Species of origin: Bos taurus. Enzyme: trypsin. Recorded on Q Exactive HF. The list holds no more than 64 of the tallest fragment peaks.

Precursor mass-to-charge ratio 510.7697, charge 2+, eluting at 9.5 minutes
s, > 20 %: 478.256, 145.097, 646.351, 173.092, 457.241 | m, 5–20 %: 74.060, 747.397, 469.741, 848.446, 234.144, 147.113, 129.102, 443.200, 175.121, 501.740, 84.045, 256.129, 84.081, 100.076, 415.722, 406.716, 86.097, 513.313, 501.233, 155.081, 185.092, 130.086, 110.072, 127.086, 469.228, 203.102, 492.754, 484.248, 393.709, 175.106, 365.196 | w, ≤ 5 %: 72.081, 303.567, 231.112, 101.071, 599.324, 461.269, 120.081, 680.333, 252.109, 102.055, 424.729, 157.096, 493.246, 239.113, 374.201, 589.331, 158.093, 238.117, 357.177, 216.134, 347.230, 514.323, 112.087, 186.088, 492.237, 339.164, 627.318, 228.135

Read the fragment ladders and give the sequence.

The precursor's neutral mass is 1019.525 Da, given m/z 510.7697 and charge 2+.

We read the y series from the C-terminus, starting from water plus a proton (19.018):
y1 147.113: +128.095 = K
y2 234.144: +87.031 = S
y3 347.230: +113.086 = L/I
y4 461.269: +114.039 = N
y5 589.331: +128.062 = Q
y6 646.351: +57.020 = G
y7 747.397: +101.046 = T
y8 848.446: +101.049 = T
How far from the last y ion to MH+? 172.09 = maybe A + T; order not shown

Sequence with mass gaps: [172.09 Da]TTGQNLSK. L = Leu or Ile.

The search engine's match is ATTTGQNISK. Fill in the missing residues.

- AT: calculated 172.085, observed 172.09
Peptide mass: 1019.525 Da (calculated).

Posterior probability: 99%
Peak identities: y1+ (147.113), y2+ (234.144), y3+ (347.230), y4+ (461.269), y5+ (589.331), y6+ (646.351), y7+ (747.397), y7++ (374.201), y8+ (848.446), y8++ (424.729), b2+ (173.092), y1-H2O+ (129.102), y1-NH3+ (130.086), y2-H2O+ (216.134), y7-H2O++ (365.196), y8-H2O++ (415.722), b2-H2O+ (155.081), b3-H2O+ (256.129), b4-H2O+ (357.177), a2+ (145.097), Imm-T (74.060), Imm-Q-NH3 (84.045), Imm-K-NH3 (84.081), Imm-L/I (86.097), Imm-Q (101.071)